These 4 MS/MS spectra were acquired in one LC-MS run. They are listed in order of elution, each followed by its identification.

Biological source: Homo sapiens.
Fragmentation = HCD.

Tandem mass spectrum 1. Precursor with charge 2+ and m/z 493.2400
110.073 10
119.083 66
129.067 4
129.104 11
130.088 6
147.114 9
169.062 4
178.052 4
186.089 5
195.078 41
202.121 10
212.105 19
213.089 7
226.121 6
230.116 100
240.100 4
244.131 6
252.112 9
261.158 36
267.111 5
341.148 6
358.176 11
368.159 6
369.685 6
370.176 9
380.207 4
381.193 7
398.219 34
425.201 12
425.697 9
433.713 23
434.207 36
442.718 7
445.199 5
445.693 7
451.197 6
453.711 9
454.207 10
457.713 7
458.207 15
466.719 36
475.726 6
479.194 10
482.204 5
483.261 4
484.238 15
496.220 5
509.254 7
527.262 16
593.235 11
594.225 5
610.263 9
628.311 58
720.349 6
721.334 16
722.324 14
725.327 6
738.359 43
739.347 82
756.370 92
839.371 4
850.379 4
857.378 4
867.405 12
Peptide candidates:
1. TQQTEHNK [0.99]
Intensity explained: 68%
Measured neutral mass: 984.465 Da
What each peak is: 110.07 Imm-H | 129.10 y1-H2O | 130.09 y1-NH3 | 147.11 y1 | 202.12 a2 | 212.11 b2-H2O | 213.09 b2-NH3 | 230.12 b2 | 244.13 y2-NH3 | 252.11 int HN | 261.16 y2 | 267.11 int EH | 341.15 b3-NH3 | 358.18 b3 | 368.16 int TEH | 369.69 y6-H2O++ | 370.18 y6-NH3++ | 380.21 y3-H2O | 381.19 y3-NH3 | 398.22 y3 | 433.71 y7-H2O++ | 434.21 y7-NH3++ | 442.72 y7++ | 482.20 int TEHN | 484.24 precursor-H2O++ | 496.22 int QTEH | 509.25 y4-H2O | 527.26 y4 | 628.31 y5 | 725.33 b6 | 738.36 y6-H2O | 739.35 y6-NH3 | 756.37 y6 | 839.37 b7 | 867.41 y7-NH3

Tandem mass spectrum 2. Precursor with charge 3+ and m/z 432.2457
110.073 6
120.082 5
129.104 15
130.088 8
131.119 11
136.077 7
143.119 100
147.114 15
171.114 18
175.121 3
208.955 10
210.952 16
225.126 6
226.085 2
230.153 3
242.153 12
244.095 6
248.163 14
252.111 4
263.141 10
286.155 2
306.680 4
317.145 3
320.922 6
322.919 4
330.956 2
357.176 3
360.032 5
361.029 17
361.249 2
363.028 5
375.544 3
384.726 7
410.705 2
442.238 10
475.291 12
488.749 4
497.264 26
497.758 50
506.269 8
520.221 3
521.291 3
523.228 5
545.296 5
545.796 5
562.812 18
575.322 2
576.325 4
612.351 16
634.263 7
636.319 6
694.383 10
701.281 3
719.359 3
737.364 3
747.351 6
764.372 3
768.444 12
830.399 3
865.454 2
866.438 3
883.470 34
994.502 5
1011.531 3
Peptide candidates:
1. GIIQDGVHNITK [0.99]
Intensity explained: 68%
Measured neutral mass: 1293.715 Da
What each peak is: 110.07 Imm-H | 129.10 y1-H2O | 130.09 y1-NH3 | 143.12 a2 | 147.11 y1 | 171.11 b2 | 230.15 y2-H2O | 242.15 int IQ | 244.10 int QD | 248.16 y2 | 252.11 int HN | 306.68 y5++ | 361.25 y3 | 375.54 y10+++ | 384.73 y7++ | 442.24 y8++ | 475.29 y4 | 497.26 y9-H2O++ | 497.76 y9-NH3++ | 506.27 y9++ | 562.81 y10++ | 612.35 y5 | 768.44 y7 | 865.45 y8-H2O | 866.44 y8-NH3 | 883.47 y8 | 994.50 y9-NH3 | 1011.53 y9

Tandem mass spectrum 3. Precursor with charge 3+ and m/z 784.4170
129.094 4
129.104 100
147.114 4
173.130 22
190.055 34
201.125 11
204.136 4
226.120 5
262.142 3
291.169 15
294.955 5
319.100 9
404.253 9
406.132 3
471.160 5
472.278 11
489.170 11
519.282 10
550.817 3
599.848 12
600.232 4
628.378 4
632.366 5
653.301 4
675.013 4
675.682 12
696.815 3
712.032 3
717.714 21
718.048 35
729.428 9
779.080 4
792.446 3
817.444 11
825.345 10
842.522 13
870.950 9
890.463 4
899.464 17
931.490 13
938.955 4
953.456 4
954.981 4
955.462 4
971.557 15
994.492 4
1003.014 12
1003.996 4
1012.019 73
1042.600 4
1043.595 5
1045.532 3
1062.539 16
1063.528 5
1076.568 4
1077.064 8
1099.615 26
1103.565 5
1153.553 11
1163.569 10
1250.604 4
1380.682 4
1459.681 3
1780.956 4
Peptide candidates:
1. TVKPQGPSADGDVGAELTRPLDK [0.99]
Intensity explained: 64%
Measured neutral mass: 2350.229 Da
What each peak is: 129.10 y1-H2O | 147.11 y1 | 173.13 a2 | 201.13 b2 | 226.12 int PQ | 262.14 y2 | 472.28 y4 | 599.85 y11++ | 628.38 y5 | 675.01 y20+++ | 717.71 y21+++ | 718.05 y21+++ 13C | 729.43 y6 | 842.52 y7 | 870.95 y17++ | 890.46 y18-H2O++ | 899.46 y18++ | 931.49 b19-H2O++ | 954.98 y19-NH3++ | 971.56 y8 | 1003.01 y20-H2O++ | 1012.02 y20++ | 1042.60 y9 | 1043.60 y9 13C | 1099.62 y10 | 1153.55 b12 | 1380.68 b15

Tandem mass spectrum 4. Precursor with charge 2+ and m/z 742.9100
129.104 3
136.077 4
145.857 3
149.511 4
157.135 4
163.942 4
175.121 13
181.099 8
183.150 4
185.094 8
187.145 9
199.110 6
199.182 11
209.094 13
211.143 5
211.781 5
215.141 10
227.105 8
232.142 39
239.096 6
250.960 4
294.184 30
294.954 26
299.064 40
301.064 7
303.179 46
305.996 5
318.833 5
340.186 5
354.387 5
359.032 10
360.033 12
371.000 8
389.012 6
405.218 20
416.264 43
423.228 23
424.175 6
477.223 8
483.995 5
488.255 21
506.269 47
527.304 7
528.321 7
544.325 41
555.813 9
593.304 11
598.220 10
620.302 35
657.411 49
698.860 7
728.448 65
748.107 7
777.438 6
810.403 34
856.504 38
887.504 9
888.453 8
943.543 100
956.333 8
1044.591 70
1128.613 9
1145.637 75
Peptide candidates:
1. EPITTSQALQIAGR [0.99]
Intensity explained: 61%
Measured neutral mass: 1483.805 Da
What each peak is: 175.12 y1 | 187.15 int IT-CO | 199.11 a2 | 209.09 b2-H2O | 215.14 int IT | 227.11 b2 | 232.14 y2 | 303.18 y3 | 340.19 b3 | 416.26 y4 | 423.23 b4-H2O | 527.30 y5-NH3 | 544.33 y5 | 657.41 y6 | 728.45 y7 | 810.40 b8-H2O | 856.50 y8 | 943.54 y9 | 1044.59 y10 | 1128.61 y11-NH3 | 1145.64 y11